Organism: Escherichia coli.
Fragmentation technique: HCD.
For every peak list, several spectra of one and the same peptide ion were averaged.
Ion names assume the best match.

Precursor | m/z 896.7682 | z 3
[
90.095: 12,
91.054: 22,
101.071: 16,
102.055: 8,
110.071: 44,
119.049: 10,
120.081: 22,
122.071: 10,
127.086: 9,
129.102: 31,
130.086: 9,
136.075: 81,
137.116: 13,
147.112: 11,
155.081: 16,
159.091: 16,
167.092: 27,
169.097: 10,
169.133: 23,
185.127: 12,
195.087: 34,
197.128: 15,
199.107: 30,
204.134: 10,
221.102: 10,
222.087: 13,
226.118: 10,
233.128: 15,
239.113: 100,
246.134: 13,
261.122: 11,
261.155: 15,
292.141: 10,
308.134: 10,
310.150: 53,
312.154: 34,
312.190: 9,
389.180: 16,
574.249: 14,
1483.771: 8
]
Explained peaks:
| m/z | ion |
|---|---|
| 147.112 | y1 |
| 261.155 | y2 |
| 239.113 | b2 |
| 310.150 | b3 |
| 129.102 | y1-H2O |
| 130.086 | y1-NH3 |
| 221.102 | b2-H2O |
| 292.141 | b3-H2O |
| 389.180 | b4-H2O |
| 169.097 | internal AP |
| 169.133 | internal PV-CO |
| 197.128 | internal PV |
| 312.154 | internal PVD |
| 574.249 | internal PVDFD |
| 110.071 | H immonium |
| 120.081 | F immonium |
| 136.075 | Y immonium |
Interpretation: THAPVDFDTAVASTITS(+57.02)HDAGYINK
Assignment confidence: 60%